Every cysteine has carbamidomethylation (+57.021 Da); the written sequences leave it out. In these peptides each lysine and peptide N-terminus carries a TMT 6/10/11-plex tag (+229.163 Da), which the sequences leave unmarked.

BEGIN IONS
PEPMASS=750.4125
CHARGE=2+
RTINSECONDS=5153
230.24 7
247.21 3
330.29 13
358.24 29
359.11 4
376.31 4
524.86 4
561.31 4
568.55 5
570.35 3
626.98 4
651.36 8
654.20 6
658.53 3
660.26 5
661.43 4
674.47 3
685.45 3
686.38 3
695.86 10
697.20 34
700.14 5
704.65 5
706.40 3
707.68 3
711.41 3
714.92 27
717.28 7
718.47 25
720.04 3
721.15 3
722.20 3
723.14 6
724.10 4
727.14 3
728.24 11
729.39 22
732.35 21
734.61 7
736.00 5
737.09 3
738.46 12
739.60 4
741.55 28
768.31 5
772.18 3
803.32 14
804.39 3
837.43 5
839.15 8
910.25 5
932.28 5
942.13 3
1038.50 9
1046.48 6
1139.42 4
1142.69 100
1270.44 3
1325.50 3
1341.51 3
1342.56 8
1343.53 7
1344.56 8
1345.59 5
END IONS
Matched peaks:
732.35: y6
803.32: y7 +A
932.28: y8 +E
1142.69: y10 +PL
358.24: b1 +Q
697.20: b4 +PLE
768.31: b5 +A
1038.50: b8 +AAQ
1139.42: b9 +T
1325.50: b10 +W
330.29: a1
741.55: precursor-H2O 2+
359.11: b1 iso1
804.39: y7 iso1
Candidate: QPLEAAAQTWR [99%]
Modifications: only the fixed ones
Share of listed intensity explained: 47%
Bond coverage: 7 of 10
Protein match: General transcription factor 3C polypeptide 5 (GTF3C5, Q9Y5Q8)
Organism: Homo sapiens
Order not fixed by the main ion series: P2-L3, A6-Q8

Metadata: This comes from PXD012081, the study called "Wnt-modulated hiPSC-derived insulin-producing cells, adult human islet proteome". organism=Homo sapiens. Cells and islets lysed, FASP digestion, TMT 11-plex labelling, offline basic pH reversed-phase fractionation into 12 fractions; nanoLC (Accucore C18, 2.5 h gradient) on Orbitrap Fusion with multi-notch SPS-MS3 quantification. Recorded for this sample: run type: fraction series; material: hiPSC-derived pancreatic endocrine cells and adult pancreatic islets (mixed in TMT pool); extract: basic pH reversed-phase peptide fraction. Protein cleavage by trypsin. Acquisition: CID on Orbitrap Fusion. Fragment tolerance: 0.5 m/z.